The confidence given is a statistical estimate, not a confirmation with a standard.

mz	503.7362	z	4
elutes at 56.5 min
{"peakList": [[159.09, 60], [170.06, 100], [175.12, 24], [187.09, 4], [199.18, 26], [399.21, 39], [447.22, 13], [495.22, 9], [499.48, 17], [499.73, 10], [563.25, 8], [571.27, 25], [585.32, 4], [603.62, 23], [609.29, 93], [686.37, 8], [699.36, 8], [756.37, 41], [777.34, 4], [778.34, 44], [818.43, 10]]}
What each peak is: imm W (159.09), y1 (175.12), y3 (399.21), y8(2+) (447.22), p-17(4+) (499.48), p-17(4+) isotope (499.73), y15(3+) (571.27), y5 (585.32), y16(3+) (609.29), y6 (699.36), y7 (756.37)
Candidates:
* WNFRGQDNTHGNSVSHR | secure, 99%
Precursor mass error: -0.0 ppm
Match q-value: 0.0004
Protein: Large ribosomal subunit protein uL3 (rplC, Q88QN5)
Organism: Pseudomonas putida
Measured neutral mass: 2010.916 Da

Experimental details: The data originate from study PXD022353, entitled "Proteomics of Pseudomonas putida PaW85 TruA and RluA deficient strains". Origin (species): Pseudomonas putida KT2440. Proteolysis was carried out with trypsin. Acquisition instrument: LTQ Orbitrap XL.